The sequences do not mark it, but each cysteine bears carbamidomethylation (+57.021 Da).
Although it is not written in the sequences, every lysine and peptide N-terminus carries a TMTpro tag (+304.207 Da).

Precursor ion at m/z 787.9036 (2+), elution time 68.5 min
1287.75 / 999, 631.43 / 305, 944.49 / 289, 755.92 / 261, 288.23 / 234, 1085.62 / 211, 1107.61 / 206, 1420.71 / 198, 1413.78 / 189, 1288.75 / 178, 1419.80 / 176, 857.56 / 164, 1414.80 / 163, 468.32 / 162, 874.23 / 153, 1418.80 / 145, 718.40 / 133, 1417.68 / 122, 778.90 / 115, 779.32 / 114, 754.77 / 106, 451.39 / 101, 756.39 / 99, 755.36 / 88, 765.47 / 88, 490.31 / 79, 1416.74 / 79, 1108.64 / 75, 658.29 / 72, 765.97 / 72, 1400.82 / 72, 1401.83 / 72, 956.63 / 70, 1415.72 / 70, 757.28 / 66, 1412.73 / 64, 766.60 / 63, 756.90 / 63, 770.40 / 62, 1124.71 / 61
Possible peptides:
1. YYPEVESDLR - 0.99
PTMs: only the fixed ones
Molecular formula: C65[13C]7H108N14[15N]2O23
Backbone bonds with an ion: 7 of 9
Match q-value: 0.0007
Neutral mass: 1573.793 Da
Specificity: one end was not made by the enzyme
Peak annotations:
1287.75 / 999 <b8>, 631.43 / 305 <b2>, 944.49 / 289 <y8>, 755.92 / 261 <n/a>, 288.23 / 234 <y2>, 1085.62 / 211 <b6>, 1107.61 / 206 <y9>, 1420.71 / 198 <n/a>, 1413.78 / 189 <n/a>, 1288.75 / 178 <b8 isotope>, 1419.80 / 176 <n/a>, 857.56 / 164 <b4>, 1414.80 / 163 <n/a>, 468.32 / 162 <b1>, 874.23 / 153 <n/a>, 1418.80 / 145 <n/a>, 718.40 / 133 <y6>, 1417.68 / 122 <n/a>, 778.90 / 115 <prec-H2O++>, 779.32 / 114 <n/a>, 754.77 / 106 <n/a>, 451.39 / 101 <n/a>, 756.39 / 99 <n/a>, 755.36 / 88 <n/a>, 765.47 / 88 <n/a>, 490.31 / 79 <y4>, 1416.74 / 79 <n/a>, 1108.64 / 75 <y9 isotope>, 658.29 / 72 <n/a>, 765.97 / 72 <n/a>, 1400.82 / 72 <b9>, 1401.83 / 72 <b9 isotope>, 956.63 / 70 <b5>, 1415.72 / 70 <n/a>, 757.28 / 66 <n/a>, 1412.73 / 64 <n/a>, 766.60 / 63 <n/a>, 756.90 / 63 <n/a>, 770.40 / 62 <n/a>, 1124.71 / 61 <n/a>

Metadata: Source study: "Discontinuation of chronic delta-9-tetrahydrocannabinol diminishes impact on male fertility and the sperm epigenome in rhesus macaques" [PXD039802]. Origin (species): Macaca mulatta. Sample conditions: run type: fraction series; material: seminal fluid; mixed conditions: pre-THC, moderate THC, heavy THC and post-discontinuation samples plus pooled reference. Proteins were cut into peptides with trypsin. Tandem mass spectra were obtained on Orbitrap Fusion. Fragments were measured at unit resolution, so match them within 0.5 m/z.